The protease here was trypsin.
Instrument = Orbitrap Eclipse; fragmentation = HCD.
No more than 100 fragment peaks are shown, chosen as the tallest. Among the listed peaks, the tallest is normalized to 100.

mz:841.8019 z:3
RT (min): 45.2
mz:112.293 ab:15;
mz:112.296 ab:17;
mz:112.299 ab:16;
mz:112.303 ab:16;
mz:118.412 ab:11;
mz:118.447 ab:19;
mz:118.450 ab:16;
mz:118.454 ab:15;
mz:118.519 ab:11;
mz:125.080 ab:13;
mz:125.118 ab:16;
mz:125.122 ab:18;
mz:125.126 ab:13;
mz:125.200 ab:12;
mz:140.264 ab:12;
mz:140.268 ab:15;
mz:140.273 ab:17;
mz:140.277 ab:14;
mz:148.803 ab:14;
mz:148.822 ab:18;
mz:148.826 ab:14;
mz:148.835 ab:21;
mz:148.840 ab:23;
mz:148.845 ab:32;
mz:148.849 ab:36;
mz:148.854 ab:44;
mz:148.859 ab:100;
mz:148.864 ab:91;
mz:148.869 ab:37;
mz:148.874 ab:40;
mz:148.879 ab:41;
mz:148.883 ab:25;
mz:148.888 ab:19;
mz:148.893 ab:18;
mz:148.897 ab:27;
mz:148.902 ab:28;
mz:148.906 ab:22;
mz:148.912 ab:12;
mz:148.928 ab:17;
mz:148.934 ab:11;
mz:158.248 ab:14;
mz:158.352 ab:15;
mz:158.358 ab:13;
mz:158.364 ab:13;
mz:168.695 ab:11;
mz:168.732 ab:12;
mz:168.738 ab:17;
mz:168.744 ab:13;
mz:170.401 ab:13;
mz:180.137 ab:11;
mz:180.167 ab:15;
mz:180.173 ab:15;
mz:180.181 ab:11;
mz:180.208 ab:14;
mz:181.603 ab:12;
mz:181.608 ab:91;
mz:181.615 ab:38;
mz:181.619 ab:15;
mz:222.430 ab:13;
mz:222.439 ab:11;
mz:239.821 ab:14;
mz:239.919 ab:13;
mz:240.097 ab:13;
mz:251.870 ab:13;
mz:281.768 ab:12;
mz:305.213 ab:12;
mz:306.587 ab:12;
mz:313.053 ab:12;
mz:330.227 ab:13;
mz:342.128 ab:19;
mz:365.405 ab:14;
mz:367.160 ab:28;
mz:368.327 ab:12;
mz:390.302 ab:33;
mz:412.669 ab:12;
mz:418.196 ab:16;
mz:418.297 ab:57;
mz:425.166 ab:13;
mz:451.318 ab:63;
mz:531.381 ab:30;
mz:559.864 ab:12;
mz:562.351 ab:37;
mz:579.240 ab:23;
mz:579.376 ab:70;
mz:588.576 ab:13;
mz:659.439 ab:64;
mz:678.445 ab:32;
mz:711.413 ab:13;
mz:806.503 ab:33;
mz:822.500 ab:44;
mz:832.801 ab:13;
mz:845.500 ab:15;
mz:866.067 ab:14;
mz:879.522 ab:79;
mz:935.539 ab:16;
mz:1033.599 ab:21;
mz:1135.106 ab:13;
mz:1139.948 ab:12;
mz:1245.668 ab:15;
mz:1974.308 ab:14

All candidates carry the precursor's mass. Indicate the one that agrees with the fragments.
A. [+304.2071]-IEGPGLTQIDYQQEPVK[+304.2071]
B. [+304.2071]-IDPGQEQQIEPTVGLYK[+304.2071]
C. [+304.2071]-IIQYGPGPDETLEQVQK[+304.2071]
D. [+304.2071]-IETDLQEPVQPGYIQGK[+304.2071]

C: [+304.2071]-IIQYGPGPDETLEQVQK[+304.2071]. Matched b and y ions by option: 2 for A, 2 for B, 12 for C and 2 for D.

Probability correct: 0.99
Matched peaks: cleaved tag 305.213; int. PDE 342.128; int. PGPD 367.160; a1 390.302; b1 418.297; y1 451.318; b2 531.381; y2-NH3 562.351; y2 579.376; b3 659.439; y3 678.445; y4 806.503; b4 822.500; b5 879.522; y5 935.539; b7 1033.599; b9 1245.668